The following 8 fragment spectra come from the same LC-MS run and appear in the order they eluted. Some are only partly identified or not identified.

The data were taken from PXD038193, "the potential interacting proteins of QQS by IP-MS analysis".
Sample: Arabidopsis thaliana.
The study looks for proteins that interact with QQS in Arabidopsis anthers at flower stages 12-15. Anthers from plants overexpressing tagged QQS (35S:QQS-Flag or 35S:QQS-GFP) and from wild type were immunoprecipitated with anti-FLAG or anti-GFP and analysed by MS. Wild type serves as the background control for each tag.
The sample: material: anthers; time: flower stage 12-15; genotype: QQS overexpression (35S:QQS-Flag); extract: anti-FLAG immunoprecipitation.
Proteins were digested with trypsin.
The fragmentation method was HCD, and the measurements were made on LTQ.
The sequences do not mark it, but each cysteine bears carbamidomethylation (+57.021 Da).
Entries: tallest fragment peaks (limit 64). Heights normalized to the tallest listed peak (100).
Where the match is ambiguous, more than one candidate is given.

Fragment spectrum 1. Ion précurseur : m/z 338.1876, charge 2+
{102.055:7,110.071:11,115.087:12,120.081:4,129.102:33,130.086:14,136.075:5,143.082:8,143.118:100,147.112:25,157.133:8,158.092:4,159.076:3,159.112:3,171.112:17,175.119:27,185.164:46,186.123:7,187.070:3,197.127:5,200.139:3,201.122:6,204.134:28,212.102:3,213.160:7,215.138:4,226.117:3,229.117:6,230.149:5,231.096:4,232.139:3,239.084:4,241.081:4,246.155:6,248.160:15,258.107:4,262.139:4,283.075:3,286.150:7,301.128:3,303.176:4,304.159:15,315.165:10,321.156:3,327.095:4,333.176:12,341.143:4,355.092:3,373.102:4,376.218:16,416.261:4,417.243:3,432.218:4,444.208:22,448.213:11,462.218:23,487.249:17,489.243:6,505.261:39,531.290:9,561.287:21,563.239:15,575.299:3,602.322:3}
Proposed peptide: GIEGATK
Certainty: highly likely, 85%
Other possibilities: nothing close
Theoretical neutral mass: 674.3599 Da | Bond coverage: 4 of 6 | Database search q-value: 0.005 | Observed mass: 674.361 Da
Matched peaks:
{102.055:7 <imm. E>,110.071:11 <?>,115.087:12 <?>,120.081:4 <?>,129.102:33 <y1-H2O>,130.086:14 <y1-NH3>,136.075:5 <?>,143.082:8 <?>,143.118:100 <a2>,147.112:25 <y1>,157.133:8 <?>,158.092:4 <?>,159.076:3 <?>,159.112:3 <?>,171.112:17 <b2>,175.119:27 <?>,185.164:46 <?>,186.123:7 <?>,187.070:3 <?>,197.127:5 <?>,200.139:3 <?>,201.122:6 <?>,204.134:28 <?>,212.102:3 <?>,213.160:7 <?>,215.138:4 <?>,226.117:3 <?>,229.117:6 <?>,230.149:5 <y2-H2O>,231.096:4 <?>,232.139:3 <?>,239.084:4 <?>,241.081:4 <?>,246.155:6 <?>,248.160:15 <y2>,258.107:4 <internal-EGA>,262.139:4 <?>,283.075:3 <?>,286.150:7 <?>,301.128:3 <?>,303.176:4 <?>,304.159:15 <?>,315.165:10 <?>,321.156:3 <?>,327.095:4 <?>,333.176:12 <?>,341.143:4 <?>,355.092:3 <?>,373.102:4 <?>,376.218:16 <y4>,416.261:4 <?>,417.243:3 <?>,432.218:4 <?>,444.208:22 <?>,448.213:11 <?>,462.218:23 <?>,487.249:17 <y5-H2O>,489.243:6 <?>,505.261:39 <y5>,531.290:9 <?>,561.287:21 <?>,563.239:15 <?>,575.299:3 <?>,602.322:3 <?>}

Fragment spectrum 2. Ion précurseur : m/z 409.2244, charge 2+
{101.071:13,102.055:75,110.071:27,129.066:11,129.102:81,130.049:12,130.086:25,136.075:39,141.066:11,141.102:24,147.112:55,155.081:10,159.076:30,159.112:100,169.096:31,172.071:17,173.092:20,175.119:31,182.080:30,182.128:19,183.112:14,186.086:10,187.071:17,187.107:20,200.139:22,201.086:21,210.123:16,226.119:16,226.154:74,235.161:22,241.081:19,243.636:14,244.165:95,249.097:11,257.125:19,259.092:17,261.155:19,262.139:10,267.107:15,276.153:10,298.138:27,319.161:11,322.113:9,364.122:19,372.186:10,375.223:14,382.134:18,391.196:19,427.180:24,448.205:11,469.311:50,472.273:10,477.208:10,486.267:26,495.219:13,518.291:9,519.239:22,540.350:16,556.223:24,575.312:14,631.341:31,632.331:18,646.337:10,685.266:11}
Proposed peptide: SVNAAVEK
Certainty: highly likely, 95%
Other possibilities: nothing close
Theoretical neutral mass: 816.4341 Da | Bond coverage: 5 of 7 | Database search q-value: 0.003 | Observed mass: 816.434 Da
Matched peaks:
{101.071:13 <?>,102.055:75 <imm. E>,110.071:27 <?>,129.066:11 <?>,129.102:81 <y1-H2O>,130.049:12 <?>,130.086:25 <y1-NH3>,136.075:39 <?>,141.066:11 <?>,141.102:24 <?>,147.112:55 <y1>,155.081:10 <?>,159.076:30 <?>,159.112:100 <a2>,169.096:31 <b2-H2O>,172.071:17 <?>,173.092:20 <?>,175.119:31 <?>,182.080:30 <?>,182.128:19 <?>,183.112:14 <?>,186.086:10 <?>,187.071:17 <?>,187.107:20 <b2>,200.139:22 <?>,201.086:21 <?>,210.123:16 <?>,226.119:16 <?>,226.154:74 <?>,235.161:22 <?>,241.081:19 <?>,243.636:14 <?>,244.165:95 <?>,249.097:11 <?>,257.125:19 <?>,259.092:17 <?>,261.155:19 <?>,262.139:10 <?>,267.107:15 <?>,276.153:10 <y2>,298.138:27 <?>,319.161:11 <?>,322.113:9 <?>,364.122:19 <?>,372.186:10 <b4>,375.223:14 <y3>,382.134:18 <?>,391.196:19 <?>,427.180:24 <?>,448.205:11 <?>,469.311:50 <?>,472.273:10 <?>,477.208:10 <?>,486.267:26 <?>,495.219:13 <?>,518.291:9 <?>,519.239:22 <?>,540.350:16 <?>,556.223:24 <?>,575.312:14 <?>,631.341:31 <y6>,632.331:18 <?>,646.337:10 <?>,685.266:11 <?>}

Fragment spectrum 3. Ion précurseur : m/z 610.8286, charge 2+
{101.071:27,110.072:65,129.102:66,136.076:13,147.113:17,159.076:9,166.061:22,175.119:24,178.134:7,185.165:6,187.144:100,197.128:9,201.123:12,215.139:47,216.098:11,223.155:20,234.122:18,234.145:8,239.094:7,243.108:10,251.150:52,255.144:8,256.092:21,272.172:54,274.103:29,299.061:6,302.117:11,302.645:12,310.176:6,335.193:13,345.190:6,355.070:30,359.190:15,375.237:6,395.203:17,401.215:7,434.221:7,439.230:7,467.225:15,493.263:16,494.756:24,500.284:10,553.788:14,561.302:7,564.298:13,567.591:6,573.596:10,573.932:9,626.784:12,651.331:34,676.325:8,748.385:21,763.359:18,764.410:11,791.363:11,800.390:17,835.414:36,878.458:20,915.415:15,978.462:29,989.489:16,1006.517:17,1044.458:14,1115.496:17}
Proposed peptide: TIQNLSAGTTSK
Certainty: almost certain, 99%
Other possibilities: nothing close
Theoretical neutral mass: 1219.6408 Da | Bond coverage: 9 of 11 | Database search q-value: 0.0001 | Observed mass: 1219.643 Da
Matched peaks:
{101.071:27 <imm. Q>,110.072:65 <?>,129.102:66 <y1-H2O>,136.076:13 <?>,147.113:17 <y1>,159.076:9 <?>,166.061:22 <?>,175.119:24 <?>,178.134:7 <?>,185.165:6 <?>,187.144:100 <a2>,197.128:9 <b2-H2O>,201.123:12 <?>,215.139:47 <b2>,216.098:11 <internal-SAG>,223.155:20 <?>,234.122:18 <?>,234.145:8 <y2>,239.094:7 <?>,243.108:10 <?>,251.150:52 <?>,255.144:8 <?>,256.092:21 <?>,272.172:54 <?>,274.103:29 <?>,299.061:6 <?>,302.117:11 <?>,302.645:12 <?>,310.176:6 <?>,335.193:13 <y3>,345.190:6 <?>,355.070:30 <?>,359.190:15 <?>,375.237:6 <?>,395.203:17 <?>,401.215:7 <?>,434.221:7 <?>,439.230:7 <b4-H2O>,467.225:15 <?>,493.263:16 <y5>,494.756:24 <y10-H2O++>,500.284:10 <?>,553.788:14 <?>,561.302:7 <?>,564.298:13 <y6>,567.591:6 <?>,573.596:10 <?>,573.932:9 <?>,626.784:12 <?>,651.331:34 <y7>,676.325:8 <?>,748.385:21 <?>,763.359:18 <?>,764.410:11 <y8>,791.363:11 <?>,800.390:17 <?>,835.414:36 <?>,878.458:20 <y9>,915.415:15 <?>,978.462:29 <?>,989.489:16 <y10-NH3>,1006.517:17 <y10>,1044.458:14 <?>,1115.496:17 <?>}

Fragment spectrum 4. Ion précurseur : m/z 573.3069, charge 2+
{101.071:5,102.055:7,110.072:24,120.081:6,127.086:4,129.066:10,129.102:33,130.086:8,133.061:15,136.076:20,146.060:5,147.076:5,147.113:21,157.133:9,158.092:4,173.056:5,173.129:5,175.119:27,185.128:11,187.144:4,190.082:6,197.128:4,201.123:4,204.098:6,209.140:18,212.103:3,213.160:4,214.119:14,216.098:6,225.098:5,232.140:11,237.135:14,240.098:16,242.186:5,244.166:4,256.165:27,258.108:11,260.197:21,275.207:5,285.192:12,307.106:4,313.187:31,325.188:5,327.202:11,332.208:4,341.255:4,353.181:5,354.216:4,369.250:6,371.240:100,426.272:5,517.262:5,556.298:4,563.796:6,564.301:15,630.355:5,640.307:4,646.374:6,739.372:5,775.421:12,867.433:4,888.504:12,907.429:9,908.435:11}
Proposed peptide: EQIEEELKK
Certainty: almost certain, 99%
Other possibilities: nothing close
Theoretical neutral mass: 1144.5976 Da | Bond coverage: 5 of 8 | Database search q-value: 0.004 | Observed mass: 1144.599 Da
Matched peaks:
{101.071:5 <imm. Q>,102.055:7 <a1>,110.072:24 <?>,120.081:6 <?>,127.086:4 <?>,129.066:10 <?>,129.102:33 <y1-H2O>,130.086:8 <y1-NH3>,133.061:15 <?>,136.076:20 <?>,146.060:5 <?>,147.076:5 <?>,147.113:21 <y1>,157.133:9 <?>,158.092:4 <?>,173.056:5 <?>,173.129:5 <?>,175.119:27 <?>,185.128:11 <?>,187.144:4 <?>,190.082:6 <?>,197.128:4 <?>,201.123:4 <?>,204.098:6 <?>,209.140:18 <?>,212.103:3 <?>,213.160:4 <?>,214.119:14 <?>,216.098:6 <?>,225.098:5 <?>,232.140:11 <?>,237.135:14 <?>,240.098:16 <b2-H2O>,242.186:5 <?>,244.166:4 <?>,256.165:27 <?>,258.108:11 <b2>,260.197:21 <?>,275.207:5 <y2>,285.192:12 <?>,307.106:4 <?>,313.187:31 <?>,325.188:5 <?>,327.202:11 <?>,332.208:4 <?>,341.255:4 <?>,353.181:5 <b3-H2O>,354.216:4 <?>,369.250:6 <?>,371.240:100 <?>,426.272:5 <?>,517.262:5 <?>,556.298:4 <?>,563.796:6 <?>,564.301:15 <p-H2O++>,630.355:5 <?>,640.307:4 <?>,646.374:6 <y5>,739.372:5 <?>,775.421:12 <y6>,867.433:4 <?>,888.504:12 <y7>,907.429:9 <?>,908.435:11 <?>}

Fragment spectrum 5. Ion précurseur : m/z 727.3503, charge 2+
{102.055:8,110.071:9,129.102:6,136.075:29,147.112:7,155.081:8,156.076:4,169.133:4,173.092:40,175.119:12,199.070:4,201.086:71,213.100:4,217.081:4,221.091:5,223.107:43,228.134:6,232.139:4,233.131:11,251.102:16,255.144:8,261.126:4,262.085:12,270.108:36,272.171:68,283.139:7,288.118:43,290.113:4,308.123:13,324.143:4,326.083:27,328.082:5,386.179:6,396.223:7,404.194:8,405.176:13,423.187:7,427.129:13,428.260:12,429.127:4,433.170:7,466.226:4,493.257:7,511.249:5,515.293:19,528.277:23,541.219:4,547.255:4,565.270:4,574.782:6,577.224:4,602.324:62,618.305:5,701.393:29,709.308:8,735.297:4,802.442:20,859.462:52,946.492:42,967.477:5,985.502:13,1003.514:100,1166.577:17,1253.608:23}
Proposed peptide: AESYGSGTVSSGVPR
Certainty: almost certain, 99%
Other possibilities: nothing close
Theoretical neutral mass: 1452.6845 Da | Bond coverage: 12 of 14 | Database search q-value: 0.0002 | Observed mass: 1452.686 Da
Matched peaks:
{102.055:8 <imm. E>,110.071:9 <?>,129.102:6 <?>,136.075:29 <imm. Y>,147.112:7 <?>,155.081:8 <?>,156.076:4 <?>,169.133:4 <?>,173.092:40 <a2>,175.119:12 <y1>,199.070:4 <internal-ES-H2O>,201.086:71 <b2>,213.100:4 <?>,217.081:4 <internal-ES>,221.091:5 <internal-YG>,223.107:43 <internal-SY-CO>,228.134:6 <?>,232.139:4 <?>,233.131:11 <?>,251.102:16 <internal-SY>,255.144:8 <y2-NH3>,261.126:4 <?>,262.085:12 <?>,270.108:36 <b3-H2O>,272.171:68 <y2>,283.139:7 <?>,288.118:43 <b3>,290.113:4 <internal-SYG-H2O>,308.123:13 <internal-SYG>,324.143:4 <?>,326.083:27 <?>,328.082:5 <?>,386.179:6 <?>,396.223:7 <?>,404.194:8 <?>,405.176:13 <?>,423.187:7 <?>,427.129:13 <?>,428.260:12 <y4>,429.127:4 <?>,433.170:7 <b4-H2O>,466.226:4 <?>,493.257:7 <y11-H2O++>,511.249:5 <?>,515.293:19 <y5>,528.277:23 <?>,541.219:4 <?>,547.255:4 <?>,565.270:4 <?>,574.782:6 <y12-H2O++>,577.224:4 <b6-H2O>,602.324:62 <y6>,618.305:5 <y13-H2O++>,701.393:29 <y7>,709.308:8 <?>,735.297:4 <b8-H2O>,802.442:20 <y8>,859.462:52 <y9>,946.492:42 <y10>,967.477:5 <?>,985.502:13 <y11-H2O>,1003.514:100 <y11>,1166.577:17 <y12>,1253.608:23 <y13>}

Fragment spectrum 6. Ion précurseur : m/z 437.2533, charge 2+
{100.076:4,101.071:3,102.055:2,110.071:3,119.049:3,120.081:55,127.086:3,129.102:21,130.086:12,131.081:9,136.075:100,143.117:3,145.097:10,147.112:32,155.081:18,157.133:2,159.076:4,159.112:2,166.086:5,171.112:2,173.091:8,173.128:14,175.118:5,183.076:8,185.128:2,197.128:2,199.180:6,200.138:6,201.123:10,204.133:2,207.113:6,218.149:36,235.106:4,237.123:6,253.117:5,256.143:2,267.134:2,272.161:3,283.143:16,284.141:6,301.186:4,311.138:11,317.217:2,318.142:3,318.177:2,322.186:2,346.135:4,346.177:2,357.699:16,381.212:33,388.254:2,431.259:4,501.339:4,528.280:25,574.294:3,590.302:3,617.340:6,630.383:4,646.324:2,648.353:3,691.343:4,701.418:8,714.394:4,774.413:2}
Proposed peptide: ATAELAGLK
Certainty: highly likely, 90%
Other possibilities: nothing close
Theoretical neutral mass: 872.4967 Da | Bond coverage: 6 of 8 | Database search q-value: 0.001 | Observed mass: 872.492 Da
Matched peaks:
{100.076:4 <?>,101.071:3 <?>,102.055:2 <imm. E>,110.071:3 <?>,119.049:3 <?>,120.081:55 <?>,127.086:3 <?>,129.102:21 <y1-H2O>,130.086:12 <y1-NH3>,131.081:9 <?>,136.075:100 <?>,143.117:3 <?>,145.097:10 <a2>,147.112:32 <y1>,155.081:18 <b2-H2O>,157.133:2 <?>,159.076:4 <?>,159.112:2 <?>,166.086:5 <?>,171.112:2 <?>,173.091:8 <b2>,173.128:14 <?>,175.118:5 <?>,183.076:8 <?>,185.128:2 <?>,197.128:2 <?>,199.180:6 <?>,200.138:6 <?>,201.123:10 <?>,204.133:2 <?>,207.113:6 <?>,218.149:36 <?>,235.106:4 <?>,237.123:6 <?>,253.117:5 <?>,256.143:2 <?>,267.134:2 <?>,272.161:3 <?>,283.143:16 <?>,284.141:6 <?>,301.186:4 <?>,311.138:11 <?>,317.217:2 <y3>,318.142:3 <?>,318.177:2 <?>,322.186:2 <?>,346.135:4 <?>,346.177:2 <?>,357.699:16 <?>,381.212:33 <?>,388.254:2 <y4>,431.259:4 <?>,501.339:4 <y5>,528.280:25 <?>,574.294:3 <?>,590.302:3 <?>,617.340:6 <?>,630.383:4 <y6>,646.324:2 <?>,648.353:3 <?>,691.343:4 <?>,701.418:8 <y7>,714.394:4 <?>,774.413:2 <?>}

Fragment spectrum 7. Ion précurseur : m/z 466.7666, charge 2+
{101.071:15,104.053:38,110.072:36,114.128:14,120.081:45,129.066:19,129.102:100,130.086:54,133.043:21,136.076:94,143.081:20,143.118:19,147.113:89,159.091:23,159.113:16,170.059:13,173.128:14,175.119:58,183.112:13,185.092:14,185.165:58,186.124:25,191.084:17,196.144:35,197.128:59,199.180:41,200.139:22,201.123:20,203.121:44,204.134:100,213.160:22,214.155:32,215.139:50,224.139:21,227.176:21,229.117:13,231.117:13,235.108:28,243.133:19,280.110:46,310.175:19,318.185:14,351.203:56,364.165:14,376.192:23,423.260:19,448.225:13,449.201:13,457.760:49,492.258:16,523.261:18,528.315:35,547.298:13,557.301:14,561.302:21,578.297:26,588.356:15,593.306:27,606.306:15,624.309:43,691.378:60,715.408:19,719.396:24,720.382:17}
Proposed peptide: QLYGGLGPK
Certainty: more likely than not, 75%
Other possibilities: nothing close
Observed mass: 931.519 Da
Matched peaks:
{101.071:15 <a1>,104.053:38 <?>,110.072:36 <?>,114.128:14 <?>,120.081:45 <?>,129.066:19 <?>,129.102:100 <y1-H2O>,130.086:54 <y1-NH3>,133.043:21 <?>,136.076:94 <imm. Y>,143.081:20 <?>,143.118:19 <?>,147.113:89 <y1>,159.091:23 <?>,159.113:16 <?>,170.059:13 <?>,173.128:14 <?>,175.119:58 <?>,183.112:13 <?>,185.092:14 <?>,185.165:58 <?>,186.124:25 <?>,191.084:17 <?>,196.144:35 <?>,197.128:59 <?>,199.180:41 <?>,200.139:22 <?>,201.123:20 <?>,203.121:44 <?>,204.134:100 <?>,213.160:22 <?>,214.155:32 <a2>,215.139:50 <?>,224.139:21 <b2-H2O>,227.176:21 <?>,229.117:13 <?>,231.117:13 <?>,235.108:28 <?>,243.133:19 <?>,280.110:46 <?>,310.175:19 <?>,318.185:14 <?>,351.203:56 <?>,364.165:14 <?>,376.192:23 <?>,423.260:19 <?>,448.225:13 <?>,449.201:13 <?>,457.760:49 <p-H2O++>,492.258:16 <?>,523.261:18 <?>,528.315:35 <y6>,547.298:13 <?>,557.301:14 <?>,561.302:21 <?>,578.297:26 <?>,588.356:15 <?>,593.306:27 <?>,606.306:15 <?>,624.309:43 <?>,691.378:60 <y7>,715.408:19 <?>,719.396:24 <?>,720.382:17 <?>}

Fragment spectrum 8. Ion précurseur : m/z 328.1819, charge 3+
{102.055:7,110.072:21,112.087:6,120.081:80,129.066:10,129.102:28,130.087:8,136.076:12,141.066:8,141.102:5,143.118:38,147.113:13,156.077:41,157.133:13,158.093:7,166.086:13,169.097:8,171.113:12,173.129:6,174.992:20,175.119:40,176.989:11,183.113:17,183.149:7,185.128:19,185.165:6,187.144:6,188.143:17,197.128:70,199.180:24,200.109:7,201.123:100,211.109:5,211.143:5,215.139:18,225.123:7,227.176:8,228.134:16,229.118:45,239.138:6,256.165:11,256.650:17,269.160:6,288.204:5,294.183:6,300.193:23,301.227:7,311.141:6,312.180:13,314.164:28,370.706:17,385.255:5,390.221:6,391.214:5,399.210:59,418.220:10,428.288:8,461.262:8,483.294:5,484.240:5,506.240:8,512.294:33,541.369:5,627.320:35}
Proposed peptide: ELLDLSHR
Certainty: almost certain, 99%
Other possibilities: nothing close
Theoretical neutral mass: 981.5243 Da | Bond coverage: 6 of 7 | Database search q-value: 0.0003 | Observed mass: 981.524 Da
Matched peaks:
{102.055:7 <a1>,110.072:21 <imm. H>,112.087:6 <imm. R-NH3>,120.081:80 <?>,129.066:10 <?>,129.102:28 <?>,130.087:8 <?>,136.076:12 <?>,141.066:8 <?>,141.102:5 <?>,143.118:38 <?>,147.113:13 <?>,156.077:41 <?>,157.133:13 <?>,158.093:7 <y1-NH3>,166.086:13 <?>,169.097:8 <?>,171.113:12 <?>,173.129:6 <?>,174.992:20 <?>,175.119:40 <y1>,176.989:11 <?>,183.113:17 <?>,183.149:7 <?>,185.128:19 <?>,185.165:6 <?>,187.144:6 <?>,188.143:17 <?>,197.128:70 <?>,199.180:24 <?>,200.109:7 <y3++>,201.123:100 <?>,211.109:5 <?>,211.143:5 <?>,215.139:18 <a2>,225.123:7 <b2-H2O>,227.176:8 <?>,228.134:16 <?>,229.118:45 <?>,239.138:6 <?>,256.165:11 <?>,256.650:17 <y4++>,269.160:6 <?>,288.204:5 <?>,294.183:6 <?>,300.193:23 <?>,301.227:7 <?>,311.141:6 <?>,312.180:13 <y2>,314.164:28 <y5++>,370.706:17 <y6++>,385.255:5 <?>,390.221:6 <?>,391.214:5 <?>,399.210:59 <y3>,418.220:10 <?>,428.288:8 <?>,461.262:8 <?>,483.294:5 <?>,484.240:5 <?>,506.240:8 <?>,512.294:33 <y4>,541.369:5 <?>,627.320:35 <y5>}